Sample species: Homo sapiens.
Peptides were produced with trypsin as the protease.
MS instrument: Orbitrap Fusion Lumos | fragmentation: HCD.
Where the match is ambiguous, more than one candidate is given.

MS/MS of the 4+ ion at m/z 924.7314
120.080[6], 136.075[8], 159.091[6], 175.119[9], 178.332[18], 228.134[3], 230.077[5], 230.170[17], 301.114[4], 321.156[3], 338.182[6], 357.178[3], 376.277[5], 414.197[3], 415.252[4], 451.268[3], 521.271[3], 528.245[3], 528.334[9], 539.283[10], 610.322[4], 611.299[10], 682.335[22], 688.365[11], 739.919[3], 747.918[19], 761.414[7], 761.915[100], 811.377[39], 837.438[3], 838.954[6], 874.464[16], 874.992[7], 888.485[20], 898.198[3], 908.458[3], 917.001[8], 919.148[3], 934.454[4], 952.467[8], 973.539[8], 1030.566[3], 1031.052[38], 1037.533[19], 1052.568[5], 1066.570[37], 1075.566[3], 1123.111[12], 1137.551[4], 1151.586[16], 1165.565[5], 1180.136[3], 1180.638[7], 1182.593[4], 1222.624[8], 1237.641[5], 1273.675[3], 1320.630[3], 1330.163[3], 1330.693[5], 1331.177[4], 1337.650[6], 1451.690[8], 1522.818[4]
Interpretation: [TMT6plex]-GQIC[Carbamidomethyl]WYQK[TMT6plex]PGVGLDAINDANLLEAC[Carbamidomethyl]IYR
How sure: near certain
Could also be: none in contention
Mods: a TMT 6/10/11-plex tag on the N-terminus, carbamidomethylation on C4, a TMT 6/10/11-plex tag on K8 and carbamidomethylation on C25 | Chemical formula: C159[13C]8H261N41[15N]2O47S2 | Precursor error: -1.1 ppm | Matched intensity: 75% | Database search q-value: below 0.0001 | Precursor neutral mass: 3694.896 Da
Annotation:
| m/z | ion |
|---|---|
| 136.075 | imm. Y |
| 159.091 | imm. W |
| 175.119 | y1 |
| 228.134 | internal IN |
| 230.077 | internal ND |
| 230.170 | whole tag |
| 301.114 | internal NDA |
| 321.156 | y2-NH3 |
| 338.182 | y2 |
| 357.178 | internal GLDA |
| 414.197 | internal DAIN |
| 415.252 | b2 |
| 451.268 | y3 |
| 528.334 | b3 |
| 539.283 | internal PGVGLD |
| 611.299 | y4 |
| 682.335 | y5 |
| 688.365 | b4 |
| 761.915 | b8 2+ |
| 811.377 | y6 |
| 838.954 | b10 2+ |
| 888.485 | b11 2+ |
| 917.001 | b12 2+ |
| 952.467 | y17-NH3 2+ |
| 973.539 | b13 2+ |
| 1031.052 | b14 2+ |
| 1066.570 | b15 2+ |
| 1123.111 | b16 2+ |
| 1151.586 | y9 |
| 1165.565 | b7 |
| 1180.136 | b17 2+ |
| 1180.638 | b17 2+ isotope |
| 1222.624 | y10 |
| 1237.641 | b18 2+ |
| 1320.630 | y11-NH3 |
| 1337.650 | y11 |
| 1451.690 | y12 |
| 1522.818 | b8 |